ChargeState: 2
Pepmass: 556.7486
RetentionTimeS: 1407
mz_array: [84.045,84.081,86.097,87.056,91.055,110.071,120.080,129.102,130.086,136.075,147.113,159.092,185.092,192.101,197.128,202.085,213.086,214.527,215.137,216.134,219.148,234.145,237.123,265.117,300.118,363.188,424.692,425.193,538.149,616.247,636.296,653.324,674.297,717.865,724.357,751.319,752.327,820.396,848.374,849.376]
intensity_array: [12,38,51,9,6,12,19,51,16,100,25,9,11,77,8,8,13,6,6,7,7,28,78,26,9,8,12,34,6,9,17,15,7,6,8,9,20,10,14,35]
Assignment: YTPDSWESK - firm
Modifications: none; Elemental formula: C50H69N11O18; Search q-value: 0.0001; Source protein: Apyrase-like (LOC103522838, A0A1S3DS04); Taxon: Diaphorina citri; Measured neutral mass: 1111.483 Da; Residues the ladder does not order: Y1-T2, S5-W6
Ion assignments: immonium Y at 136.075, a2 at 237.123, y1-H2O at 129.102, immonium K-NH3 at 84.081, y2 at 234.145, b2 at 265.117, y1 at 147.113, y5 at 636.296, y1-NH3 at 130.086, y7 at 848.374, internal PD at 213.086, y7 2+ at 424.692, immonium E-H2O at 84.045, internal PD-CO at 185.092, immonium W at 159.092, internal PDS at 300.118, y6 at 751.319, y3 at 363.188, y2-H2O at 216.134

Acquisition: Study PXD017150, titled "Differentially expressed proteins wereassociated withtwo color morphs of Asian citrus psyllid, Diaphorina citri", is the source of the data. The sample under study is from Diaphorina citri. The study compares protein profiles of blue and non-blue (gray and yellow) color morphs of the Asian citrus psyllid, which differ in flight capacity and in how efficiently they transmit the Huanglongbing-associated bacterium. It also asks how infection with that bacterium changes the abundance of immunity-related proteins in each morph. Peptides were generated by digestion with trypsin. The measurements were made on Q Exactive.